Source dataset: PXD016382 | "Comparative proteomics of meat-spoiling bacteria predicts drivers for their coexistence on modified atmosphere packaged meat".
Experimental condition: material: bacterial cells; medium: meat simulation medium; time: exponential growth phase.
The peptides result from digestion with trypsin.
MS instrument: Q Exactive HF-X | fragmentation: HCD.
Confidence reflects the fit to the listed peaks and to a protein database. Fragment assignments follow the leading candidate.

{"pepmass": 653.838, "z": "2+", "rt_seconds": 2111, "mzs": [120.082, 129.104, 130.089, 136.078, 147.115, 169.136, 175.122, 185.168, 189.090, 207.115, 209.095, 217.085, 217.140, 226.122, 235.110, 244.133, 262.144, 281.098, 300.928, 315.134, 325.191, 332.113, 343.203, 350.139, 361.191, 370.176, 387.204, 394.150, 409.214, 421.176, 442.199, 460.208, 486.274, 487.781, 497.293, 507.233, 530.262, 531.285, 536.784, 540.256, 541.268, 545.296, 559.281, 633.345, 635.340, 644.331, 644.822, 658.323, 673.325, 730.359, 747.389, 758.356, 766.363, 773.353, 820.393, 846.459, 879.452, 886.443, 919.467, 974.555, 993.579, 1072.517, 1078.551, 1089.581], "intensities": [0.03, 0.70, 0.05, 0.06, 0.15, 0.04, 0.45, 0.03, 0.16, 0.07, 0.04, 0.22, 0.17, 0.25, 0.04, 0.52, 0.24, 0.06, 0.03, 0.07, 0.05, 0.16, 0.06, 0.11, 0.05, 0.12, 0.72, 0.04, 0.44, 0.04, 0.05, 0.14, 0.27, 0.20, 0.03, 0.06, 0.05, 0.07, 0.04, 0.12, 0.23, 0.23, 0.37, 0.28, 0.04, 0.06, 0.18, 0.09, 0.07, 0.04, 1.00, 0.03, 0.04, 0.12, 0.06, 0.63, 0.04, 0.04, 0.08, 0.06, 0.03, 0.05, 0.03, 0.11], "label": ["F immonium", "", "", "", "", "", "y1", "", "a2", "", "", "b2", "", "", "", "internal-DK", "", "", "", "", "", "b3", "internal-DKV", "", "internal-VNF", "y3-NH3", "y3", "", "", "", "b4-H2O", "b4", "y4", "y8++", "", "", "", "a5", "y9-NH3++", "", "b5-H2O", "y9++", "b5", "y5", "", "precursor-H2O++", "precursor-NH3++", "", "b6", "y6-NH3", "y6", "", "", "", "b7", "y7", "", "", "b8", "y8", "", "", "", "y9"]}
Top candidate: SEDKVNFVPDR isolated at M+1 (0.90)
PTMs: none; Chemical formula: C56H88N16O20; Monoisotopic mass: 1304.6361 Da; Share of listed intensity explained: 66%